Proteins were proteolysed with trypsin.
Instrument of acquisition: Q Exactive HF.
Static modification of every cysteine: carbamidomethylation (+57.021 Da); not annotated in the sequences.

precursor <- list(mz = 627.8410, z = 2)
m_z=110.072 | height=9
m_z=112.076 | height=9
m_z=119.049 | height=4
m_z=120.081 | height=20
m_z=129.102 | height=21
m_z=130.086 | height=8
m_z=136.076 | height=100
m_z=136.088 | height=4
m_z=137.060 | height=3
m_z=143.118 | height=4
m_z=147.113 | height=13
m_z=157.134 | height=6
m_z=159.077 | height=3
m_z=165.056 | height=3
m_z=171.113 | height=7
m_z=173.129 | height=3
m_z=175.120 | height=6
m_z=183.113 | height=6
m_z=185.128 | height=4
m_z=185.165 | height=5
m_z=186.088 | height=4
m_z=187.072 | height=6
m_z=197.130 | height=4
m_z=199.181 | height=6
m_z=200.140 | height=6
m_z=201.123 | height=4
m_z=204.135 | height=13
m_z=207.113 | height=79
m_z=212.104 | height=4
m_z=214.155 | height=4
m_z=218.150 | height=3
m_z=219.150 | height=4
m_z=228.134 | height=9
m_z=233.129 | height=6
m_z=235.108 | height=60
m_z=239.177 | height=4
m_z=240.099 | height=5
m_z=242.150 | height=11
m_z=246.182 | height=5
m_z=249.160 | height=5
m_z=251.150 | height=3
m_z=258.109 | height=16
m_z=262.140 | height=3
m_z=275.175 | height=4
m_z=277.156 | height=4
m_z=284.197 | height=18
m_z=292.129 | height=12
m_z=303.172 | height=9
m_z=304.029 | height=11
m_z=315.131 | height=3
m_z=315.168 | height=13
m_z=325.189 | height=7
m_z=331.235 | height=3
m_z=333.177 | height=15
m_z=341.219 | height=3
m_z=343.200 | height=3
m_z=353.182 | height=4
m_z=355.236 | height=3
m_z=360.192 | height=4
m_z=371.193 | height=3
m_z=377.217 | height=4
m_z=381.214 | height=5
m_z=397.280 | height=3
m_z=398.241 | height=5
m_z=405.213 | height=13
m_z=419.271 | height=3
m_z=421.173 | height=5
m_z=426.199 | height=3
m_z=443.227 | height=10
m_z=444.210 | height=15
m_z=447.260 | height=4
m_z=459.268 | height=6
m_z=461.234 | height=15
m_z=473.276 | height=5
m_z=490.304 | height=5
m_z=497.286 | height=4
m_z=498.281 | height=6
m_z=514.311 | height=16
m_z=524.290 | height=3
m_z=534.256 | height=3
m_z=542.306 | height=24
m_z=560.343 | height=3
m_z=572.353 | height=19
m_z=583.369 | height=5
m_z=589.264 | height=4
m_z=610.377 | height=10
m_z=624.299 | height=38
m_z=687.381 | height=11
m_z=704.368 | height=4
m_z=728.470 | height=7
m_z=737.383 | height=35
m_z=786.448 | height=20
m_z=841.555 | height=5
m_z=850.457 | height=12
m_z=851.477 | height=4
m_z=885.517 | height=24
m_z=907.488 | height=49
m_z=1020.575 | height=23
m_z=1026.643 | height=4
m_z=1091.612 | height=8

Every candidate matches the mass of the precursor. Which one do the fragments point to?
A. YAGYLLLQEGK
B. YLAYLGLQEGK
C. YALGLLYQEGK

Answer: C

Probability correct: 0.99
Labelled peaks: y1 (147.113), y2 (204.135), y3 (333.177), y4 (461.234), y5 (624.299), y6 (737.383), y8 (907.488), y9 (1020.575), y10 (1091.612), b2 (235.108), b4 (405.213), y1-H2O (129.102), y1-NH3 (130.086), y3-H2O (315.168), y4-H2O (443.227), y4-NH3 (444.210), y6-H2O^2 (360.192), a2 (207.113), a4 (377.217), int. LG-CO (143.118), int. AL-CO (157.134), int. LG (171.113), int. AL (185.128), int. ALG (242.150), int. LY-CO (249.160), int. LY (277.156), int. LGL (284.197), int. YQ (292.129), int. QEG (315.131), int. ALGL (355.236), int. LGLL (397.280), int. YQE (421.173), int. GLLY (447.260), int. LYQE (534.256), immonium Y (136.076)
Probably co-isolated: EGAIVVDIGINR (2+, m/z 628.35): y1 (175.120), b2 (187.072), b3 (258.109), b4 (371.193), y4 (459.268), y5 (572.353), y6 (687.381), y7 (786.448), y8 (885.517)